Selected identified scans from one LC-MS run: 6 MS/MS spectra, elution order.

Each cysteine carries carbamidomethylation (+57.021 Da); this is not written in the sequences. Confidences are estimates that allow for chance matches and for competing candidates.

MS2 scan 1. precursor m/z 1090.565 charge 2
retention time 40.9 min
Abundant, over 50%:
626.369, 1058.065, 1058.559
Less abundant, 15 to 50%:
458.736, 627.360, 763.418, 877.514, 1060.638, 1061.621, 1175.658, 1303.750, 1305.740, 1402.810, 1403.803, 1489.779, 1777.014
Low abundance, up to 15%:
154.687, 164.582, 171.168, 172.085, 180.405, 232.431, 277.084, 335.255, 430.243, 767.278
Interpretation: M[Oxidation]EEEELVKDALLHPVGTPR selected as M+1
P(correct): 0.90
Next best: none close
Mods: oxidation on M1
Bond coverage: 8 of 18
Ions assigned: 1058.559 is p-64(2+) iso1, 626.369 is y6, 1058.065 is p-64(2+), 1303.750 is y12, 763.418 is y7, 1060.638 is y10, 1403.803 is y13 iso1, 1175.658 is y11, 1402.810 is y13, 430.243 is y4, 277.084 is b2

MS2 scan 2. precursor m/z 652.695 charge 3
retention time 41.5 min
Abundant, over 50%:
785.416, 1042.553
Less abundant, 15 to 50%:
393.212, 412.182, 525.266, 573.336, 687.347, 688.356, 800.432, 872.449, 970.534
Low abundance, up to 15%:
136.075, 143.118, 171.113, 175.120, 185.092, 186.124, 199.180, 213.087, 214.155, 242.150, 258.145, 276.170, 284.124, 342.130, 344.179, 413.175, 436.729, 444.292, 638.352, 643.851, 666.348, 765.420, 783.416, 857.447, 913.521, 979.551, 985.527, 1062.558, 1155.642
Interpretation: FKPDAQIIGLSPDEAVVR selected as M+1
P(correct): 0.99
Next best: none close
Mods: none
Bond coverage: 11 of 17
Ions assigned: 785.416 is y7, 1042.553 is y10, 872.449 is y8, 393.212 is y7(2+), 573.336 is y5, 688.356 is y6, 800.432 is b7, 412.182 is int. PDAQ, 687.347 is b6, 970.534 is b9, 525.266 is int. PDAQI, 444.292 is y4, 213.087 is int. PD, 175.120 is y1, 1155.642 is y11, 143.118 is int. IG-28, 436.729 is y8(2+), 284.124 is int. PDA, 638.352 is int. PDAQII, 985.527 is y9, 913.521 is b8, 185.092 is int. SP, 258.145 is int. GLS, 171.113 is int. IG, 276.170 is b2, 342.130 is int. PDE, 242.150 is int. QI, 344.179 is b6(2+), 214.155 is int. QI-28

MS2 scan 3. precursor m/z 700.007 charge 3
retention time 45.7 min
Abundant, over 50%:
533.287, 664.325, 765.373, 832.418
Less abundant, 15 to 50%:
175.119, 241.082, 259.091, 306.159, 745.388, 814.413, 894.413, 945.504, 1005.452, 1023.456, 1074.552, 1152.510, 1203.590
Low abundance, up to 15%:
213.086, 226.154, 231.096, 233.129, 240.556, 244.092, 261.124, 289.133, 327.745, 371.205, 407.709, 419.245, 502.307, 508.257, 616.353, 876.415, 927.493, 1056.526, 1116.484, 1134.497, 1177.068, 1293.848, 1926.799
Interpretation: KPYLNESLEEETMNIMR selected as M+1
P(correct): 0.99
Next best: none close
Mods: none
Bond coverage: 14 of 16
Ions assigned: 765.373 is y6, 533.287 is y4, 664.325 is y5, 832.418 is b7, 1023.456 is y8, 894.413 is y7, 945.504 is b8, 1152.510 is y9, 1074.552 is b9, 814.413 is b7-18, 745.388 is b6, 175.119 is y1, 306.159 is y2, 259.091 is int. EE, 1005.452 is y8-18, 241.082 is int. EE-18, 1203.590 is b10, 1134.497 is y9-18, 876.415 is y7-18, 419.245 is y3, 502.307 is b4, 927.493 is b8-18, 616.353 is b5, 1056.526 is b9-18, 213.086 is int. ET-18, 226.154 is b2, 407.709 is b7-18(2+), 371.205 is b3-18, 261.124 is int. PY, 289.133 is y2-17, 231.096 is int. ET, 233.129 is int. PY-28, 244.092 is int. NE

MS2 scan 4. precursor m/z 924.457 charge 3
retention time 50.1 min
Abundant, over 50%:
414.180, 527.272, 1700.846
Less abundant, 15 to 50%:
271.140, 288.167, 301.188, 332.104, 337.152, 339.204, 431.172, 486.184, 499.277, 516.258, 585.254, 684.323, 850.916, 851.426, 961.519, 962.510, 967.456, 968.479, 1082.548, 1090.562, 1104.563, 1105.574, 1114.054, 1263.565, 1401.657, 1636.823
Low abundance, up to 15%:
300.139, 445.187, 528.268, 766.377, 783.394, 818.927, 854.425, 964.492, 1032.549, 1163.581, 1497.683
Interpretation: VGNCLPMANIPVGTEIHNIEM[Oxidation]YPGK selected as M+1
P(correct): 0.85
Next best: none close
Mods: oxidation on M21
Bond coverage: 7 of 24
Ions assigned: 1700.846 is y15, 414.180 is int. PMAN, 1114.054 is y20(2+), 301.188 is y3, 850.916 is y15(2+), 271.140 is b3, 332.104 is int. GNC, 431.172 is b4, 967.456 is y8, 445.187 is int. GNCL, 964.492 is y17(2+), 300.139 is int. PMA, 818.927 is y15-64(2+)

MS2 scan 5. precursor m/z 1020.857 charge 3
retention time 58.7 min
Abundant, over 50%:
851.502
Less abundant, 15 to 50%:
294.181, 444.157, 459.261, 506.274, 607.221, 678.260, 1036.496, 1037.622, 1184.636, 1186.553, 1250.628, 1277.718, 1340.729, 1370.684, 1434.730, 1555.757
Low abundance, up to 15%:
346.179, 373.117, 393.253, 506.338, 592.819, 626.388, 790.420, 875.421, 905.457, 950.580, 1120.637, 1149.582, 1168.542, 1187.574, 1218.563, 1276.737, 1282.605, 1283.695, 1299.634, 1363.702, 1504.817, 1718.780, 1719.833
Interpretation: VGKLDIDENSDIAGQYGVM[Oxidation]SVPTFLVFK selected as M+2
P(correct): 0.99
Next best: none close
Mods: oxidation on M19
Bond coverage: 14 of 27
Ions assigned: 851.502 is y7, 1186.553 is b11, 1037.622 is y9, 1184.636 is y10, 1340.729 is y12, 1370.684 is b13, 294.181 is y2, 459.261 is int. PTFL, 1555.757 is b15, 1120.637 is y10-64, 1299.634 is b12, 393.253 is y3, 626.388 is b6, 1276.737 is y12-64, 950.580 is y8, 506.338 is y4, 1282.605 is b12-17, 1283.695 is y11, 592.819 is y10(2+), 1168.542 is b11-18, 346.179 is int. PTF

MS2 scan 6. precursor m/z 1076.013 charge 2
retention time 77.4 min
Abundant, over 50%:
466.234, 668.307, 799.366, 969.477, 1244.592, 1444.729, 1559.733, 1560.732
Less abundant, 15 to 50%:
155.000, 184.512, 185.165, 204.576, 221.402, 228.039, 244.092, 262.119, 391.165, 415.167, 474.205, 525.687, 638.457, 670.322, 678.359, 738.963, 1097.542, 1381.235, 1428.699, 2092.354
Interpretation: FNETVDSLFQGIEGFMTSK selected as M+1
P(correct): 0.99
Next best: none close
Mods: none
Bond coverage: 10 of 18
Ions assigned: 1244.592 is y11, 969.477 is y9, 466.234 is y4, 1560.732 is y14 iso1, 1444.729 is y13, 1559.733 is y14, 799.366 is y7, 262.119 is b2, 670.322 is y6, 1097.542 is y10, 474.205 is b4-18, 391.165 is b3, 244.092 is int. NE

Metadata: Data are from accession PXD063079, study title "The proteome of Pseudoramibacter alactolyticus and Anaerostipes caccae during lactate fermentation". Species listed for the study: Anaerostipes caccae and Pseudoramibacter alactolyticus. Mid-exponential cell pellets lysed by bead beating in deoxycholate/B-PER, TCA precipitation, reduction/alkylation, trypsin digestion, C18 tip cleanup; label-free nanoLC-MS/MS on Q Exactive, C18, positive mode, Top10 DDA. Digestion: trypsin. Data were collected with HCD fragmentation on Q Exactive.